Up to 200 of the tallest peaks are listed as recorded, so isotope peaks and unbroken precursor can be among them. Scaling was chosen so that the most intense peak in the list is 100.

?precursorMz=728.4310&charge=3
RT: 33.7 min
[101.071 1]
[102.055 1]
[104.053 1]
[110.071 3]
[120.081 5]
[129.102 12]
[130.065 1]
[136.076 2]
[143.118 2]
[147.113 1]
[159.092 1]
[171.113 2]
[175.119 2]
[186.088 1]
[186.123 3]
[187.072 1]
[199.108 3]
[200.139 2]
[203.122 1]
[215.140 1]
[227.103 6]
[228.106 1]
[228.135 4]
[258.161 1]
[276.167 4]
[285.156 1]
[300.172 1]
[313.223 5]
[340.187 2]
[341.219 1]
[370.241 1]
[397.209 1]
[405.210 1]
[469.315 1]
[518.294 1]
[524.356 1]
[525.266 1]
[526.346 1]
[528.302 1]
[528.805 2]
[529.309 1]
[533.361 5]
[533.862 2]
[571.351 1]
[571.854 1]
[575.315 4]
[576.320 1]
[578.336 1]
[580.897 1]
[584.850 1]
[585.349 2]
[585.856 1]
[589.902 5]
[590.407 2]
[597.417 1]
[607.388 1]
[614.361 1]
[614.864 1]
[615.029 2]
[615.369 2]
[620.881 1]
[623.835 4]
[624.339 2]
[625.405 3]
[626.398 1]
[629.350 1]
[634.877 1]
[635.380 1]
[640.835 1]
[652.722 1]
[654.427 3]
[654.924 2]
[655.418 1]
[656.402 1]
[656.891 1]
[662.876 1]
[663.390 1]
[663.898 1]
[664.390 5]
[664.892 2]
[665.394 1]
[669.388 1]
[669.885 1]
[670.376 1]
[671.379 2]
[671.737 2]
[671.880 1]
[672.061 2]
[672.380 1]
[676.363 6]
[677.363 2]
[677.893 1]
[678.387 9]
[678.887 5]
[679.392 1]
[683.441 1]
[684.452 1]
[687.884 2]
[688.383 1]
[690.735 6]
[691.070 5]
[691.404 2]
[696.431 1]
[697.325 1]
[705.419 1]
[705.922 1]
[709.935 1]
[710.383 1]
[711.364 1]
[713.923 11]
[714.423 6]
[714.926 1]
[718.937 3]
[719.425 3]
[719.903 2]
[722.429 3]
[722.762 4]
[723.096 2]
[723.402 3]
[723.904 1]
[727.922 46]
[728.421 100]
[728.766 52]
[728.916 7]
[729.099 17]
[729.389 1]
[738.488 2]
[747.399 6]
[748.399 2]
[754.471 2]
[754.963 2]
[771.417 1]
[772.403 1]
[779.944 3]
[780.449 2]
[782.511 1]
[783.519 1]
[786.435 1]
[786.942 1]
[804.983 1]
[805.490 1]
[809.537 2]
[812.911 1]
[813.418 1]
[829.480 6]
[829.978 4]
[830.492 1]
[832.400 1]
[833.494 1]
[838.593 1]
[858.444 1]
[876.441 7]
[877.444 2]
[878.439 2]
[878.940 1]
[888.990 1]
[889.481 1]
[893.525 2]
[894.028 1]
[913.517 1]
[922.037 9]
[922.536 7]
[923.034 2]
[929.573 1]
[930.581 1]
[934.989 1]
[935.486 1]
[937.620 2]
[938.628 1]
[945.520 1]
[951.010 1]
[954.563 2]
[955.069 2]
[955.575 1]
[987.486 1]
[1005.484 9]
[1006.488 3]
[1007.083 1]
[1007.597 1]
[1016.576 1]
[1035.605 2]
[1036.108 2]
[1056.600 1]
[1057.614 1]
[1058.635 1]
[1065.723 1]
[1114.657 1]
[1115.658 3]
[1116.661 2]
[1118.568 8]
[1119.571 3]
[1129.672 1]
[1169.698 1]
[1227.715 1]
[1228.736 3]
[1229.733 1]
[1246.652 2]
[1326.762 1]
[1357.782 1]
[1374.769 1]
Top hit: LGGIGKVIAKKLEEATGIETR
Certainty: 99%
Also possible: none found
Modified residues: none
Chemical formula: C96H171N27O30
Calculated mass: 2182.2685 Da
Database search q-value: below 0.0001
Protein match: ATP-dependent 6-phosphofructokinase (pfkA, B2UL30)
Location: 257-277
Organism: Akkermansia muciniphila
Order not shown by the fragments: none
Peak labels:
- immonium E, 102.055
- a2, 143.118
- b2, 171.113
- y1, 175.119
- internal GK, 186.123
- a3, 200.139
- b3, 228.135
- y2, 276.167
- internal GGIG, 285.156
- a4, 313.223
- b4, 341.219
- y3, 405.210
- b10^2, 469.315
- y4, 518.294
- b11-H2O^2, 524.356
- b11^2, 533.361
- b11^2 13C, 533.862
- y5, 575.315
- y5 13C, 576.320
- b12-H2O^2, 580.897
- b12^2, 589.902
- b12^2 13C, 590.407
- b7-H2O, 607.388
- y11^2, 623.835
- y11^2 13C, 624.339
- b7, 625.405
- y18^3, 652.722
- b13^2, 654.427
- b13^2 13C, 654.924
- y6, 676.363
- y6 13C, 677.363
- y12^2, 687.884
- y12^2 13C, 688.383
- y20^3, 690.735
- y20^3 13C, 691.070
- y20^3 13C2, 691.404
- b14-H2O^2, 709.935
- prec-H2O^3, 722.429
- prec-H2O^3 13C, 722.762
- prec-H2O^3 13C2, 723.096
- y13^2, 723.402
- y13^2 13C, 723.904
- b8, 738.488
- y7, 747.399
- y7 13C, 748.399
- b15^2, 754.471
- y14^2, 779.944
- y14^2 13C, 780.449
- b16^2, 804.983
- b16^2 13C, 805.490
- y15^2, 829.480
- y15^2 13C, 829.978
- b17^2, 833.494
- y8, 876.441
- y8 13C, 877.444
- y8 13C2, 878.439
- y16^2, 893.525
- y16^2 13C, 894.028
- y17-NH3^2, 913.517
- y17^2, 922.037
- y17^2 13C, 922.536
- y17^2 13C2, 923.034
- b10, 937.620
- b10 13C, 938.628
- b19^2, 954.563
- b19^2 13C, 955.069
- b19^2 13C2, 955.575
- y9, 1005.484
- y9 13C, 1006.488
- y19^2, 1007.083
- y20^2, 1035.605
- y20^2 13C, 1036.108
- b11, 1065.723
- y10, 1118.568
- y10 13C, 1119.571
- y12, 1374.769

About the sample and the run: The sample analysed here came from Akkermansia muciniphila ATCC BAA-835. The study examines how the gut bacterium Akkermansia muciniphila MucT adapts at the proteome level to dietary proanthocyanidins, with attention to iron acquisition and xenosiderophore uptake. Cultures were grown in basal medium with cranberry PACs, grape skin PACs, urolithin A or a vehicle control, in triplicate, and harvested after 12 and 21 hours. Sample details: strain: MucT (ATCC BAA-835); material: cells; medium: basal medium; treatment: vehicle control; time: 21 h. Protease for the digest: trypsin. Instrument used: Orbitrap Exploris 480. Fragmentation used: HCD.